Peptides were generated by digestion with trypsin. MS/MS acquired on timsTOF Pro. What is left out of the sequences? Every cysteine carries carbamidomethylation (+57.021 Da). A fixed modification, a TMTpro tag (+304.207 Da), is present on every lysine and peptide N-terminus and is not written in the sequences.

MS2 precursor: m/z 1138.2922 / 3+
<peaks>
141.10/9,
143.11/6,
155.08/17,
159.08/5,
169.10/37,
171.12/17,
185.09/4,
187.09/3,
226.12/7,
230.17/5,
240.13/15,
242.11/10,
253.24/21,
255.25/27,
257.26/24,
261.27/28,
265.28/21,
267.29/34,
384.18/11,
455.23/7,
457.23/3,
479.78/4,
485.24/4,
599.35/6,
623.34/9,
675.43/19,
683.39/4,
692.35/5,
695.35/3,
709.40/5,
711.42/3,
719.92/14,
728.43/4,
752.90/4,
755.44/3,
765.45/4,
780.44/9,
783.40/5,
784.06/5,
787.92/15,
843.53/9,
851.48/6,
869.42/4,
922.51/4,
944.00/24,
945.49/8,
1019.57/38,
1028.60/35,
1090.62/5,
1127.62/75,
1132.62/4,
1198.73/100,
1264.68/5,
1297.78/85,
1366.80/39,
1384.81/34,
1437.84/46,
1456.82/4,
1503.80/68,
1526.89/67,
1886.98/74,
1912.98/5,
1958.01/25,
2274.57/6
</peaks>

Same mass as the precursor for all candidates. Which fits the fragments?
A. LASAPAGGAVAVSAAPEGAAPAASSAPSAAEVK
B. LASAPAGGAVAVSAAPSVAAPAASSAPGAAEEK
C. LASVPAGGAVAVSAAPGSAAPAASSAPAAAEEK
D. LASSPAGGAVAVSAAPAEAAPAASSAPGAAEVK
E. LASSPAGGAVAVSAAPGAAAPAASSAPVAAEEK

C
b and y ions matched to peaks: 0 for A, 3 for B, 19 for C, 0 for D and 3 for E.

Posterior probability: 0.99
Ions assigned: 1198.73: b11, 1297.78: b12, 1886.98: y18, 1503.80: y13, 1526.89: b15, 1437.84: b14-H2O, 1366.80: b13-H2O, 1019.57: y7, 169.10: internal PA, 1028.60: b9, 1384.81: b13, 1958.01: y19, 944.00: y18²⁺, 675.43: b4, 787.92: y14²⁺, 240.13: internal AAP, 384.18: internal PGSAA, 242.11: internal PGS, 843.53: b6, 780.44: y4, 141.10: internal PA-CO, 226.12: internal PAG, 851.48: y5, 1264.68: y10, 709.40: y3, 1090.62: y8, 485.24: internal PAASSA, 922.51: y6, 1132.62: prec-NH3³⁺